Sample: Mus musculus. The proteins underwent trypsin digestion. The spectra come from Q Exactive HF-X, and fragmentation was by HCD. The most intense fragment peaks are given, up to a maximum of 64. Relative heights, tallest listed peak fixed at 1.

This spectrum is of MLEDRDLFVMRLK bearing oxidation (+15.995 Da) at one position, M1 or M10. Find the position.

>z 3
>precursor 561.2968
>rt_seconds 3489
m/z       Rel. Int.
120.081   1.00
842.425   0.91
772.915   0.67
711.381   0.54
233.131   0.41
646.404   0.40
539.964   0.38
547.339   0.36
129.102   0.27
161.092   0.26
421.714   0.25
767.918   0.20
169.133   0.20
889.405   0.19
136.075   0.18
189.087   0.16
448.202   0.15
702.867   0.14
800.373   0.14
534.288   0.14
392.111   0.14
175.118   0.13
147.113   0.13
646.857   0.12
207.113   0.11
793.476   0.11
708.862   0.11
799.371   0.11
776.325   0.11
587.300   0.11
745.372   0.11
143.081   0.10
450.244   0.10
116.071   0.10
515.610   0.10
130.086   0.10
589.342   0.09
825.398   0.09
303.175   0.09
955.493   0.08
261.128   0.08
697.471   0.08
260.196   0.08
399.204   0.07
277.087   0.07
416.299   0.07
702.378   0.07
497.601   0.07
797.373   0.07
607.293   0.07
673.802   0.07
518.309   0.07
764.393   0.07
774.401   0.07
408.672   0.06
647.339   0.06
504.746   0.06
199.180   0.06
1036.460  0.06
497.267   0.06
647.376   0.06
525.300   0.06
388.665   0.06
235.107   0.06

Placement on M1 fits y4 at 547.339, y5 at 646.404 and y11++ at 711.381; placement on M10 does not. The site is M1, and the peptide is written M[Oxidation]LEDRDLFVMRLK.

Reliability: 99%
Fragment assignments:
  120.081 immonium F
  129.102 y1-H2O
  130.086 y1-NH3
  147.113 y1
  233.131 a2
  260.196 y2
  261.128 b2
  388.665 b6++
  416.299 y3
  534.288 int(FVMR)
  539.964 parent-CH4SO+++
  547.339 y4
  589.342 y9++
  646.404 y5
  646.857 y10++
  702.378 y11-H2O++
  702.867 y11-NH3++
  711.381 y11++
  767.918 y12++
  776.325 b6
  793.476 y6
  889.405 b7
  1036.460 b8